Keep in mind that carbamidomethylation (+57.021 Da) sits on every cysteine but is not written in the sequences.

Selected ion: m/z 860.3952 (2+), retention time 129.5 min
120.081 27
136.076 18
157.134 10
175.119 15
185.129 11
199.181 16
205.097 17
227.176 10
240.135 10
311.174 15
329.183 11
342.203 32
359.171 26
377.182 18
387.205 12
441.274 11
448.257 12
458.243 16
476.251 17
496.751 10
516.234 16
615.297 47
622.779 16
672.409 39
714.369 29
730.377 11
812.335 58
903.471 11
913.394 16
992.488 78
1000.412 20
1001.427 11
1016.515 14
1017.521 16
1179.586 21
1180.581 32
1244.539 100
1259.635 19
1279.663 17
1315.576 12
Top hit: FGVTAPFSTPNEMQGH
Estimated confidence: high
PTMs: none
Molecular formula: C76H110N20O24S
Calculated mass: 1718.7723 Da
Precursor error: +2.1 ppm
Share of listed intensity explained: 37%
Cleavages seen: 6 of 15
Source protein: RNA binding motif protein 12B (RBM12B, Q5ZHZ9)
Taxon: Gallus gallus
Peptide ends: one end was not made by the enzyme
Order not shown by the fragments: F1-G2, V3-T4, P6-F7, P10-H16
Peak assignments: {"y7": 812.335, "y8": 913.394, "y9": 1000.412, "y11": 1244.539, "y11(2+)": 622.779, "y12": 1315.576, "b2": 205.097, "b5": 476.251, "b4-18": 387.205, "b5-18": 458.243, "a5": 448.257, "internal-GVTA": 329.183, "Imm-F": 120.081}

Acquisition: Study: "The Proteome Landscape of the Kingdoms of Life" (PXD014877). Recorded for this sample: organism: Gallus gallus; fraction: high-pH fraction 7. Digestion protease: trypsin. Fragment spectra were generated by HCD and measured on Q Exactive.